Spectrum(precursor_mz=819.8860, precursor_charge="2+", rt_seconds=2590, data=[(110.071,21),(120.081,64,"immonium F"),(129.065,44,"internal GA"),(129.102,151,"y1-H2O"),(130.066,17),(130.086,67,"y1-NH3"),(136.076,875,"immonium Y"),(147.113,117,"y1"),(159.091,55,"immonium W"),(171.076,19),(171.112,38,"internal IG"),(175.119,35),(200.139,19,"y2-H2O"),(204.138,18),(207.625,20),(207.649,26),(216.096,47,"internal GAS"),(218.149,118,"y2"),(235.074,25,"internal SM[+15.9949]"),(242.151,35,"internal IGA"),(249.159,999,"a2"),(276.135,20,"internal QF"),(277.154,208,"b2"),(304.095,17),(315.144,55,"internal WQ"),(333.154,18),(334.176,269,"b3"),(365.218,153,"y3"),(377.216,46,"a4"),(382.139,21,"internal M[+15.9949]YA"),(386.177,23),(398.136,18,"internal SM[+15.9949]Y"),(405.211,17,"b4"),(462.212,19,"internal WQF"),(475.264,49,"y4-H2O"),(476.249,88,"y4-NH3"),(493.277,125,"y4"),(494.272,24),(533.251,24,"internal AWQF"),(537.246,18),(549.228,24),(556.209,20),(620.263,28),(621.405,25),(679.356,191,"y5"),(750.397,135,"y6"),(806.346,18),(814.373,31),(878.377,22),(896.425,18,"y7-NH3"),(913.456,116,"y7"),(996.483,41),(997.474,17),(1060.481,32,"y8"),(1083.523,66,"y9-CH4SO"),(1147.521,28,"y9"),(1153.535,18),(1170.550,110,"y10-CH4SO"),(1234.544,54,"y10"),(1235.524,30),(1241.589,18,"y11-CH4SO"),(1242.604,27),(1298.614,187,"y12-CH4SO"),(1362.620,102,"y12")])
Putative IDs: {"YIGASSM[+15.9949]YAWQFAK": "confident, 99%"}
PTMs: oxidation on M7
Theoretical neutral mass: 1637.7548 Da
Explained intensity: 90%
Backbone bonds with an ion: 12 of 13
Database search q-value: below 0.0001
Precursor neutral mass: 1637.757 Da
Order taken from the database: Y1-I2

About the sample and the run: The proteins underwent trypsin digestion. MS2 spectra: HCD, acquired on Q Exactive.